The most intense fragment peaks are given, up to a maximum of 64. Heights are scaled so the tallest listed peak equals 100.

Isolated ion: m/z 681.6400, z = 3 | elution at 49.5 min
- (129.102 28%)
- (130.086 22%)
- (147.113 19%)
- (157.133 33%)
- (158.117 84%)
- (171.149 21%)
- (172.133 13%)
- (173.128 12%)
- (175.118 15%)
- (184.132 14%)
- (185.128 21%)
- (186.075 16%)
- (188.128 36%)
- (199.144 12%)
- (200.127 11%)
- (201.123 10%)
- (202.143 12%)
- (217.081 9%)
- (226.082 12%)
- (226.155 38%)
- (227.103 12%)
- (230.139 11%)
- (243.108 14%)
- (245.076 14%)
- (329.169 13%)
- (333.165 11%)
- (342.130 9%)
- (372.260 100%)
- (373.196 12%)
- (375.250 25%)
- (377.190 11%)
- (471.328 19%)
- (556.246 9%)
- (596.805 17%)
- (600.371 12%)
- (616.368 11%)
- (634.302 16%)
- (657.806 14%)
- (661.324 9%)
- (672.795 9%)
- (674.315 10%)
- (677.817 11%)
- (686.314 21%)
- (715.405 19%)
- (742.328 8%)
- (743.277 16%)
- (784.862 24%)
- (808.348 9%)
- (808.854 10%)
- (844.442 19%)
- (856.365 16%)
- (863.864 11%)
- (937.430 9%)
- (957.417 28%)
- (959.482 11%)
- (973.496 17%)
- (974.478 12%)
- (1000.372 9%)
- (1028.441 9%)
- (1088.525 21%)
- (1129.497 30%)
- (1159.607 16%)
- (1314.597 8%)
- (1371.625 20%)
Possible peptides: {"LANQDEGPEDEEDEVPKK with an M+1 precursor": "80%", "LAN(deam)QDEGPEDEEDEVPKK": "5%", "anything else": "15%"}
Protein's organism: Homo sapiens; Precursor neutral mass: 2041.898 Da (M+1 peak)
Ions assigned (top candidate): y1 +K = 147.113, y3 +PK = 372.260, y4 +V = 471.328, y5 +E = 600.371, y6 +D = 715.405, y7 +E = 844.442, y8 +E = 973.496, y9 +D = 1088.525, y11 +PE = 1314.597, y11²⁺ = 657.806, y12 +G = 1371.625, y12²⁺ = 686.314, y14²⁺ +DE = 808.348, b2 +LA = 185.128, y1-H2O = 129.102, y1-NH3 = 130.086, y13-NH3²⁺ = 742.328, y15-NH3²⁺ = 863.864, a2 = 157.133, PED internal = 342.130, y14²⁺ 13C = 808.854

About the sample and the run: Organism: Homo sapiens. Enzyme used for proteolysis: trypsin. The peptide ions were fragmented by HCD.